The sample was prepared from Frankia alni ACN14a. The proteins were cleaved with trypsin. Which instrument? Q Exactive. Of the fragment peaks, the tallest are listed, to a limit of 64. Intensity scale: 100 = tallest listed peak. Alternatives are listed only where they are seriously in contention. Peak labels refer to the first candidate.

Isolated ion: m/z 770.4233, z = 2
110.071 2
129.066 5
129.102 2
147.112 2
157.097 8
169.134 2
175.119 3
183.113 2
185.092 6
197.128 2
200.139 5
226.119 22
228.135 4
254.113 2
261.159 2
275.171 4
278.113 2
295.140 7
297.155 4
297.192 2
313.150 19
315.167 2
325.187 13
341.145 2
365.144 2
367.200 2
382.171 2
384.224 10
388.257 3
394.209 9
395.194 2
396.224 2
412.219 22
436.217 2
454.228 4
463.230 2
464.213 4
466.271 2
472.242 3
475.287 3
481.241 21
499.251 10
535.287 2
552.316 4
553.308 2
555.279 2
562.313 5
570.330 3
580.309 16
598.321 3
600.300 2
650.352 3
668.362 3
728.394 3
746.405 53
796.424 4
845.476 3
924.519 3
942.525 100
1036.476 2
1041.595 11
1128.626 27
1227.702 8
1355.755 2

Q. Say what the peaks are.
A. y1 = 147.112, y3 = 275.171, y4 = 388.257, y5 = 475.287, y8 = 746.405, y9 = 845.476, y10 = 942.525, y11 = 1041.595, y12 = 1128.626, y13 = 1227.702, y14 = 1355.755, b2 = 185.092, b3 = 313.150, b4 = 412.219, b5 = 499.251, b6 = 598.321, y1-H2O = 129.102, y2-H2O = 200.139, y8-H2O = 728.394, y10-H2O = 924.519, b3-H2O = 295.140, b4-H2O = 394.209, b4-NH3 = 395.194, b5-H2O = 481.241, b6-H2O = 580.309, a2 = 157.097, a4 = 384.224, int GA = 129.066, int VP-CO = 169.134, int VP = 197.128, int PQ = 226.119, int QV = 228.135, int QVS-H2O = 297.155, int QVS = 315.167, int PQV = 325.187, int PSSSI = 472.242, int PVPSSS = 555.279

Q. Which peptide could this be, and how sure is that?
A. SPQVSVPVPSSSIGAK (confidence 99%)

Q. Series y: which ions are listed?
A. y1, y3, y4, y5, y8, y9, y10, y11, y12, y13 and y14.

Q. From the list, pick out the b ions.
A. b2, b3, b4, b5 and b6.

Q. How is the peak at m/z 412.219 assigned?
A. What appears at m/z 412.219 is b4, namely the first 4 residues (SPQV), charge 1+.